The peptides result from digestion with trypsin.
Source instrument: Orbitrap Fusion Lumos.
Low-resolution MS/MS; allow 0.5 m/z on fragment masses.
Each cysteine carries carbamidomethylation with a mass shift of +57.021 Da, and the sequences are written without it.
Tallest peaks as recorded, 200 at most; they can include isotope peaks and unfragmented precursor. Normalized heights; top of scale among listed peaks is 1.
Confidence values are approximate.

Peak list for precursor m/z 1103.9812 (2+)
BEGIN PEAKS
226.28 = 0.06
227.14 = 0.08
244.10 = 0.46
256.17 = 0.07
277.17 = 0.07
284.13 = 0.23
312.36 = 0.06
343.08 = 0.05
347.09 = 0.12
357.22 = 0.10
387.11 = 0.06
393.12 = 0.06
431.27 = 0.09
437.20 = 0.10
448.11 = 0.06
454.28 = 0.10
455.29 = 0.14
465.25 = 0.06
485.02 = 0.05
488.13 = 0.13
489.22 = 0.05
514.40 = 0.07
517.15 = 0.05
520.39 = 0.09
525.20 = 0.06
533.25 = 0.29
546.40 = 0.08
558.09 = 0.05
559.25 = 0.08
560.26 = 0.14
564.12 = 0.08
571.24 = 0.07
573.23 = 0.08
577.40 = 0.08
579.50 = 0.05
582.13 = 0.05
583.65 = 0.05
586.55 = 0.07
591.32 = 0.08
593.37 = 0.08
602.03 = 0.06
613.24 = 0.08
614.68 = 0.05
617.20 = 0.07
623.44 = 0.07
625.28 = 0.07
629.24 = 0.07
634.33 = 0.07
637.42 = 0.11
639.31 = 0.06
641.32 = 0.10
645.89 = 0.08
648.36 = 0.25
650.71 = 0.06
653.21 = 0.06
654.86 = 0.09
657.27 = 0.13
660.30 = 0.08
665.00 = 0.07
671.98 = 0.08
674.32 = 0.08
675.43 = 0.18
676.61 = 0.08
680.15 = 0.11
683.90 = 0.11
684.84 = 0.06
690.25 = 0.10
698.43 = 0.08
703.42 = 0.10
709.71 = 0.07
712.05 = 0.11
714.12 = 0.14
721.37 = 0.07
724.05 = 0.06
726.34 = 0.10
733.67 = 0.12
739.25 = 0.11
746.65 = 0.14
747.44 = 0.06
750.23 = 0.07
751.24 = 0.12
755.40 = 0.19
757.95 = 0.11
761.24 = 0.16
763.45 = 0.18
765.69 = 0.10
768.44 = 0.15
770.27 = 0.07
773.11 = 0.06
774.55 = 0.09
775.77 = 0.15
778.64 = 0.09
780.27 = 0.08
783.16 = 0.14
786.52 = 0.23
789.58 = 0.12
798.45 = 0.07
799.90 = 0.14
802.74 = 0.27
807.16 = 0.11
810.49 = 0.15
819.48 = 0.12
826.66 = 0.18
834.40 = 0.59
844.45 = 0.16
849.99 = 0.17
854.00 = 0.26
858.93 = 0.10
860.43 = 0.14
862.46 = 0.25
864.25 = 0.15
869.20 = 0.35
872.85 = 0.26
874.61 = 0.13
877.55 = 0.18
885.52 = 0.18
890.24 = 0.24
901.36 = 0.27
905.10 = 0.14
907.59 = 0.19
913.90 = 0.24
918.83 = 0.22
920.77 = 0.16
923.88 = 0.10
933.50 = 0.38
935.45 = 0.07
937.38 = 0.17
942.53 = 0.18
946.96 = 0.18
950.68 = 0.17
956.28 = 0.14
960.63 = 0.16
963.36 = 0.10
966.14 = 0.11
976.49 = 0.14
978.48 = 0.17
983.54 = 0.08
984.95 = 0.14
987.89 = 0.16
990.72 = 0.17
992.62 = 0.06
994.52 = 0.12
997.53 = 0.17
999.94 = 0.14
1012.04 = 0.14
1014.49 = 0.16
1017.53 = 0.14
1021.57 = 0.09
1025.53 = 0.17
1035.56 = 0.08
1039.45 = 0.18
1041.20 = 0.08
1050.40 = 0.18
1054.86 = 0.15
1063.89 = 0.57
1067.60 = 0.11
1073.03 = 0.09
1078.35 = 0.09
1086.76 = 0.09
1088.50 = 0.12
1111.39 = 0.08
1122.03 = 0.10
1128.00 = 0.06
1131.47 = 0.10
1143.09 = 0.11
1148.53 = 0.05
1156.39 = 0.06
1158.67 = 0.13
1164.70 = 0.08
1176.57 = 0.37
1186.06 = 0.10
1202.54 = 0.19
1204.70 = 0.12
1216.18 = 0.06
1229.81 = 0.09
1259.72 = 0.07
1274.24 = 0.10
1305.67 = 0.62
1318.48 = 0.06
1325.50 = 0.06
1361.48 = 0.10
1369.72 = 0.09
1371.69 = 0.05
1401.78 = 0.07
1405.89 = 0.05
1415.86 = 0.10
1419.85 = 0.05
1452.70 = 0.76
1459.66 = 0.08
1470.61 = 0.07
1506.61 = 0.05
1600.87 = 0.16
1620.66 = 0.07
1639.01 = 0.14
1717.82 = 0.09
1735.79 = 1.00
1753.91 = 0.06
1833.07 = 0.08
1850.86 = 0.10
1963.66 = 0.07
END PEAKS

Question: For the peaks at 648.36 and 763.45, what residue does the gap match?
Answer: That is a gap of 115.09, so it matches aspartate (D) (residue mass 115.03).

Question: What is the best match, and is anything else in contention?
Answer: DQLDPWFENEVADDWAEK
Estimated probability: 0.99

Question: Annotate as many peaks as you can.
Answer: y14 (1735.79); y12 (1452.70); y11 (1305.67); y7 (834.40); b2 (244.10); y8 (933.50); y10 (1176.57); y4 (533.25); y5 (648.36); b6 (755.40); y6 (763.45); b7-NH3 (885.52); b8-NH3 (1014.49); b4-NH3 (455.29); b3 (357.22); y15 (1850.86); b4-H2O (454.28); y14-H2O (1717.82); b2-NH3 (227.14); y13-H2O (1620.66); b2-H2O (226.28)

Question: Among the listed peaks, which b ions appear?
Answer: b2, b3 and b6.

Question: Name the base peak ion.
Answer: The ion y14 gives the peak at m/z 1735.79; it corresponds to the last 14 residues (PWFENEVADDWAEK), charge 1+.